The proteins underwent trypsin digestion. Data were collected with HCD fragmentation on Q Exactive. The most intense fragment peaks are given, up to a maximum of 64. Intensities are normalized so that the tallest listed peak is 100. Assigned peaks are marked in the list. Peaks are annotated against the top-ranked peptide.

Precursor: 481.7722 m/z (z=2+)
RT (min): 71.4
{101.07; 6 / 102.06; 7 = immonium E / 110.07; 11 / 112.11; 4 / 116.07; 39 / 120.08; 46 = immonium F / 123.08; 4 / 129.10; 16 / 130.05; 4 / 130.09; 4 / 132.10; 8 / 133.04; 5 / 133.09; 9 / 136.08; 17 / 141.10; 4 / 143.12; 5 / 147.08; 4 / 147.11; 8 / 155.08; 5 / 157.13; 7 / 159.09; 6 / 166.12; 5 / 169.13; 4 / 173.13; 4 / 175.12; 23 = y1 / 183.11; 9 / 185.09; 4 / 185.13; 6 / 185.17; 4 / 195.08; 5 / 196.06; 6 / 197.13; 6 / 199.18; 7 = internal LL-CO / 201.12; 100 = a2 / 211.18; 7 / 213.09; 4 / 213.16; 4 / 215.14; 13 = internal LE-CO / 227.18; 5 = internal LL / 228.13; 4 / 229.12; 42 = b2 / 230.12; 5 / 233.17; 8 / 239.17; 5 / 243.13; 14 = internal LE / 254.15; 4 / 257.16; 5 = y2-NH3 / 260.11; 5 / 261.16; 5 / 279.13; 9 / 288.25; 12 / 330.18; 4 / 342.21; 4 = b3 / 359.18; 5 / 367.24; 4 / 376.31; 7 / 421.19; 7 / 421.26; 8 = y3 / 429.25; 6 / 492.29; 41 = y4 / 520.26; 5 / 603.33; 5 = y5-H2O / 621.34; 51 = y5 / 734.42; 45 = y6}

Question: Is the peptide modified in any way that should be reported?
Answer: No modification to report.

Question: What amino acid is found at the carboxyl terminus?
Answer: It is arginine (R).

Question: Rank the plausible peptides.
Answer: DLLEAFVR (firm, 99%)